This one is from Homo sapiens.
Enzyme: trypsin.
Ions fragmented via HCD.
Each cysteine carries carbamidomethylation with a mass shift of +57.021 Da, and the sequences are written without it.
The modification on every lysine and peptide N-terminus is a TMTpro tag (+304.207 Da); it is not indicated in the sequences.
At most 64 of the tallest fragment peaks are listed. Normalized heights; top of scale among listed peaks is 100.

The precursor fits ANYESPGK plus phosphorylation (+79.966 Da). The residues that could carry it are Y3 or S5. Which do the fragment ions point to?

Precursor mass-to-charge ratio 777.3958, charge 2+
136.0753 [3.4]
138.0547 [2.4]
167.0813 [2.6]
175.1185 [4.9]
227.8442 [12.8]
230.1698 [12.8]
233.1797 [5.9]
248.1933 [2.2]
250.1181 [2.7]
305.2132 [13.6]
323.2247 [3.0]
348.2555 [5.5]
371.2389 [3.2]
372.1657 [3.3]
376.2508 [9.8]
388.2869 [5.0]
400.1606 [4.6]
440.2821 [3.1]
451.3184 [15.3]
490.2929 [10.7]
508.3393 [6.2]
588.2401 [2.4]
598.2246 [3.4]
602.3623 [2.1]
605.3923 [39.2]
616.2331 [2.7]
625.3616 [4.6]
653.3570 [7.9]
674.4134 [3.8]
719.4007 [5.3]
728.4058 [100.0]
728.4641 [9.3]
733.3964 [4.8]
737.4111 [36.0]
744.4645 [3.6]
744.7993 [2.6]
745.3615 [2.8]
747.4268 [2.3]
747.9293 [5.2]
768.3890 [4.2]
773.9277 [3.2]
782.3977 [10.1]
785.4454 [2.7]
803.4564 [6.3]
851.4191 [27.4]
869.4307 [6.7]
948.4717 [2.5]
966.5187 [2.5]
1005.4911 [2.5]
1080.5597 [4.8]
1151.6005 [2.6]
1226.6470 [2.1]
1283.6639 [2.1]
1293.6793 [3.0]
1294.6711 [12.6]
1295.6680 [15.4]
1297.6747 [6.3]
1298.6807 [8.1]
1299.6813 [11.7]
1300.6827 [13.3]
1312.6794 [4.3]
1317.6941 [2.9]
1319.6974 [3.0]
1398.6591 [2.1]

The modified residue is S5: ANYES(+79.97)PGK. With the modification on S5 there is a fit to b3 at 653.3570 and b4 at 782.3977; with it on Y3 there is not.

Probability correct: 99%
Ion assignments: 728.4058 precursor-H3PO4^2+, 605.3923 y3, 851.4191 b5-H3PO4, 451.3184 y1, 305.2132 whole tag, 490.2929 b2, 782.3977 b4, 376.2508 b1, 653.3570 b3, 803.4564 y5-H3PO4, 508.3393 y2, 348.2555 a1, 1080.5597 y7-H3PO4, 625.3616 a3, 768.3890 precursor-H2O^2+, 674.4134 y4-H3PO4, 136.0753 immonium Y, 1005.4911 b7-H3PO4, 948.4717 b6-H3PO4, 966.5187 y6-H3PO4